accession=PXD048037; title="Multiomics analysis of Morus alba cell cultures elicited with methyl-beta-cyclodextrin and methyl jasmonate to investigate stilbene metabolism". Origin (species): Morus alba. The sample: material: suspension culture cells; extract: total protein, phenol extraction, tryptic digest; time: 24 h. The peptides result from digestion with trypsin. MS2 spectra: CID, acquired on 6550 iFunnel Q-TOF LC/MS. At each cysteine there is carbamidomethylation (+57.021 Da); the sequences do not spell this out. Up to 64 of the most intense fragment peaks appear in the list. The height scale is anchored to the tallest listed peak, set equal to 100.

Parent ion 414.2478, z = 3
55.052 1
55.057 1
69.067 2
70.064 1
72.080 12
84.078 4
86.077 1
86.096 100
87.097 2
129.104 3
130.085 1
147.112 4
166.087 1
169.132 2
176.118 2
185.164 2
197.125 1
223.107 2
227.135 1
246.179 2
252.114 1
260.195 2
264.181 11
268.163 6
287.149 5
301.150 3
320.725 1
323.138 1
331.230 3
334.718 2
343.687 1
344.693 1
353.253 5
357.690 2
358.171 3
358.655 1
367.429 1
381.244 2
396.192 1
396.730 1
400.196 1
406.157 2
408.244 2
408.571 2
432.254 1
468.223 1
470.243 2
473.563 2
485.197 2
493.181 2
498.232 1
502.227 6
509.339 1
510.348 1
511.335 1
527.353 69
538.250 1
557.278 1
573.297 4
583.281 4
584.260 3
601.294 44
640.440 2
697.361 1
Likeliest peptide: DKSGNVLPVALK [0.99]
Intensity explained: 82% | Backbone bonds with an ion: 7 of 11 | From protein: Protein groES (L484_010016, W9QG08) | Stretches of unproven order: D1-S3, G4-N5, P8-V9
Marked peaks:
m/z 70.064: Imm-P
m/z 72.080: Imm-V
m/z 86.096: Imm-L/I
m/z 129.104: y1-18
m/z 130.085: y1-17
m/z 147.112: y1
m/z 166.087: b3(2+)
m/z 260.195: y2
m/z 264.181: y5(2+)
m/z 268.163: internal PVA
m/z 301.150: b6(2+)
m/z 320.725: y6(2+)
m/z 331.230: y3
m/z 357.690: b7(2+)
m/z 358.171: internal SGNV
m/z 408.244: prec-18(3+)
m/z 408.571: prec-17(3+)
m/z 485.197: b5-17
m/z 502.227: b5
m/z 527.353: y5
m/z 573.297: a6
m/z 583.281: b6-18
m/z 584.260: b6-17
m/z 601.294: b6
m/z 640.440: y6
m/z 697.361: b7-17